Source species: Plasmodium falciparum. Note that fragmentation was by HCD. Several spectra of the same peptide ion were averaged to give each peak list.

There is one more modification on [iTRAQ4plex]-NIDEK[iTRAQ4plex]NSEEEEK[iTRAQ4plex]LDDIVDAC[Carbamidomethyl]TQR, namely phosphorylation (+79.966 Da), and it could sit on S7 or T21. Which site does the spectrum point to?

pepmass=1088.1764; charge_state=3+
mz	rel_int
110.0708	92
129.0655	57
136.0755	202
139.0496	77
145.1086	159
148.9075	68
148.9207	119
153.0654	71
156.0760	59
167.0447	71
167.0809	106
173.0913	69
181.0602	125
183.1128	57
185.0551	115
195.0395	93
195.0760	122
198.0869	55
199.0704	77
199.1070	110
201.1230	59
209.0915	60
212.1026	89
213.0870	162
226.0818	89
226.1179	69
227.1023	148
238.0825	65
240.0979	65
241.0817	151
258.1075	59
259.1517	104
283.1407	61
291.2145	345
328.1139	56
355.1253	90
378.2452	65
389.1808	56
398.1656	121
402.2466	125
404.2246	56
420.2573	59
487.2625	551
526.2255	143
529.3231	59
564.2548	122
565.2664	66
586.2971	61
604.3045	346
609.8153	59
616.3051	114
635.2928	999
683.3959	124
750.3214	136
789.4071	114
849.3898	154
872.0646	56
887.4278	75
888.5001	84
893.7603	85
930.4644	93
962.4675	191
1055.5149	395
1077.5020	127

y5 at 635.2928, y7 at 849.3898 and y8 at 962.4675 can be matched with the modification on S7, but not with it on T21. The position is S7, as in [iTRAQ4plex]-NIDEK[iTRAQ4plex]NS[Phospho]EEEEK[iTRAQ4plex]LDDIVDAC[Carbamidomethyl]TQR.

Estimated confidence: 99%
Peak identities: [(635.2928, "y5"), (487.2625, "b3"), (1055.5149, "p-H3PO4³⁺"), (962.4675, "y8"), (145.1086, "whole tag"), (849.3898, "y7"), (750.3214, "y6"), (1077.5020, "y9"), (564.2548, "y4"), (616.3051, "b4"), (789.4071, "y12²⁺"), (259.1517, "b1"), (930.4644, "b12-H3PO4²⁺"), (888.5001, "b5"), (565.2664, "y4 isotope"), (404.2246, "y3")]